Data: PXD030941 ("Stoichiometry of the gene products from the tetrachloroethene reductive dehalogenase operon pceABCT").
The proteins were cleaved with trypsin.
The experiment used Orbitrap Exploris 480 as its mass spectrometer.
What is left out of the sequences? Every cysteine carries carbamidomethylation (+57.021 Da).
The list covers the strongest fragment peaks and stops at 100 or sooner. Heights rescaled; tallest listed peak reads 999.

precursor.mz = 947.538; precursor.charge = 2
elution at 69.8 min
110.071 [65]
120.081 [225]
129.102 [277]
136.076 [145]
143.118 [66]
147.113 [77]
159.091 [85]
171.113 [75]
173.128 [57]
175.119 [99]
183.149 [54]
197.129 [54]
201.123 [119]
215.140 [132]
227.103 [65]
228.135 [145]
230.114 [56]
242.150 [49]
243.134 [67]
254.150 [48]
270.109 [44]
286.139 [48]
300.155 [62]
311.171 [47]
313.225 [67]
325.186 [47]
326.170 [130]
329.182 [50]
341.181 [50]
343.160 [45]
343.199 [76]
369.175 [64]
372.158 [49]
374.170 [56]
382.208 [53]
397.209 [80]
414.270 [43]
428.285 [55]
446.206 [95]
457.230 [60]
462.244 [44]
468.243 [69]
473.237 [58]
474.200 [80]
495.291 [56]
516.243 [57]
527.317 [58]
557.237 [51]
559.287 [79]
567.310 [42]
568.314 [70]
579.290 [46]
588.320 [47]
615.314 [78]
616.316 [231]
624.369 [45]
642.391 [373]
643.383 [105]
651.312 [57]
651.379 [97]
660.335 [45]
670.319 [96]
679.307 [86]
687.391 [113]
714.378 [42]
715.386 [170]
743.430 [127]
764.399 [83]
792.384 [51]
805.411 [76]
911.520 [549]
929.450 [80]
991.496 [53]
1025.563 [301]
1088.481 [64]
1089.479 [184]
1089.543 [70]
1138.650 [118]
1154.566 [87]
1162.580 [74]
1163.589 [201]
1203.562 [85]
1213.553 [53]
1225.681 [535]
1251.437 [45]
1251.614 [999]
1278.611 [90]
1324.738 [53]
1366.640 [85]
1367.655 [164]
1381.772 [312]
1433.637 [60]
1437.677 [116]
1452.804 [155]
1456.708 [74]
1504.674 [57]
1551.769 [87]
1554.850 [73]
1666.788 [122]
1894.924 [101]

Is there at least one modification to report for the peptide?
The answer is no.

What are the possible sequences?
GLGLTAGVSINPATPLDGIK - 0.98

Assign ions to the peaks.
129.102: y1-H2O | 143.118: a2 | 147.113: y1 | 171.113: b2 | 228.135: b3 | 230.114: int TAG | 286.139: int LDG | 325.186: int INP | 326.170: int PLD | 329.182: int TAGV | 343.199: int GLTA | 495.291: b6-H2O | 527.317: y5-H2O | 624.369: y6-H2O | 651.379: b8-H2O | 743.430: y7 | 911.520: y9 | 1025.563: y10 | 1138.650: y11 | 1225.681: y12 | 1324.738: y13 | 1381.772: y14 | 1452.804: y15

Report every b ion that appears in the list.
b2 and b3.

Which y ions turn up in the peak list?
y1, y7, y9, y10, y11, y12, y13, y14 and y15.

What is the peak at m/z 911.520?
The identity of the m/z 911.520 peak is y9: the last 9 residues (PATPLDGIK), charge 1+.